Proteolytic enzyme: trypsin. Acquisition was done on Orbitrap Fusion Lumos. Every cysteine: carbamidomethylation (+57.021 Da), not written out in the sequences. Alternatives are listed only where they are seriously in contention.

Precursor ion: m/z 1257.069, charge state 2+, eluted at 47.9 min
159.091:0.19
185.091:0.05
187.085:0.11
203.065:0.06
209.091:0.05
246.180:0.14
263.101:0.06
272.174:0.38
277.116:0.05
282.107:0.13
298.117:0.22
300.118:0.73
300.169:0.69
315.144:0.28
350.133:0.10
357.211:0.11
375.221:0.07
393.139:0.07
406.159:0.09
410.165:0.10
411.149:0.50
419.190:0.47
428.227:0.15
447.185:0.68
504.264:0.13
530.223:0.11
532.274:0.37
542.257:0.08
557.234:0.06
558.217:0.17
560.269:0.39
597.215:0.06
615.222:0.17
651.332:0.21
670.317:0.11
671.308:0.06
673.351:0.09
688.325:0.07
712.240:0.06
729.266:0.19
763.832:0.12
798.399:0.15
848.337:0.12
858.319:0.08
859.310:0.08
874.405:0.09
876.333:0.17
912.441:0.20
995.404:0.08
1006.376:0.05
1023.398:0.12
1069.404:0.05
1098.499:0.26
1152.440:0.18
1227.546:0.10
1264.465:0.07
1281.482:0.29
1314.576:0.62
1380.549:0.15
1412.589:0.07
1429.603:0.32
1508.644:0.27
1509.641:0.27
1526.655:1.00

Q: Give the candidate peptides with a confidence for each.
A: IWQPSDFLPN[Deamidated]SEGENFFEEVK
Confidence in the match: secure

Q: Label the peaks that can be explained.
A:
m/z 159.091: imm W
m/z 185.091: int. PS
m/z 203.065: int. SD
m/z 246.180: y2
m/z 263.101: int. DF
m/z 272.174: a2
m/z 277.116: int. FE
m/z 282.107: int. PSD-H2O
m/z 300.118: int. PSD
m/z 300.169: b2
m/z 315.144: int. WQ
m/z 350.133: int. SDF
m/z 357.211: y3-H2O
m/z 375.221: y3
m/z 406.159: int. FEE
m/z 428.227: b3
m/z 447.185: int. PSDF
m/z 504.264: y4
m/z 560.269: int. PSDFL
m/z 615.222: int. PN[Deamidated]SEGE
m/z 651.332: y5
m/z 763.832: y13(2+)
m/z 798.399: y6
m/z 874.405: b7
m/z 912.441: y7
m/z 1098.499: y9
m/z 1227.546: y10
m/z 1314.576: y11
m/z 1412.589: y12-NH3
m/z 1429.603: y12
m/z 1508.644: y13-H2O
m/z 1509.641: y13-NH3
m/z 1526.655: y13

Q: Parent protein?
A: Acyl-(Acyl-carrier-protein) desaturase (Fjoh_0968, A5FLC3), residues 32 to 52.